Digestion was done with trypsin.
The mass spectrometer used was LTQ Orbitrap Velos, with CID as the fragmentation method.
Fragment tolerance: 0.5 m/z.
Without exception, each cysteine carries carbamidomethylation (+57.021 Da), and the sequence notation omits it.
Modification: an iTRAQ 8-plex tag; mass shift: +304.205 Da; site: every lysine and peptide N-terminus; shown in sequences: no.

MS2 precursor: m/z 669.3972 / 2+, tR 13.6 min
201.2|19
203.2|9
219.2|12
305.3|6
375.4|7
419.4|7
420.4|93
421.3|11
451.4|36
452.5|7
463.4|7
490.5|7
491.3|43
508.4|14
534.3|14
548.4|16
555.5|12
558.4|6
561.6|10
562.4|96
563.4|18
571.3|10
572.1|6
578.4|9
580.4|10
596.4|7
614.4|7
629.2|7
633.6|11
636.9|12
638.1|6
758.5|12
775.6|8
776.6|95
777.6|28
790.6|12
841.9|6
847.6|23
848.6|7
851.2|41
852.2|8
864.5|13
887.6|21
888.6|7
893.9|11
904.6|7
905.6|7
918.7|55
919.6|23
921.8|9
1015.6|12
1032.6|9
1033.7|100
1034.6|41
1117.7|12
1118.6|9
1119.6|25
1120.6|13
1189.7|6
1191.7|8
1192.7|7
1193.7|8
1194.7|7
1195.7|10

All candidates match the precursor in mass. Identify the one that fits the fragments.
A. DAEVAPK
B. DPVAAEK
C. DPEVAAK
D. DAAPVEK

D, sequence DAAPVEK. Matches among the b and y ions: 8 for A, 6 for B, 4 for C and 10 for D.

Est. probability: 95%
Ions assigned: y1 451.4, y2 580.4, y4 776.6, y5 847.6, y6 918.7, b1 420.4, b2 491.3, b3 562.4, b5 758.5, b6 887.6, a2 463.4, a3 534.3, b1+i 421.3, y1+i 452.5, b3+i 563.4, y4+i 777.6, y5+i 848.6, b6+i 888.6, y6+i 919.6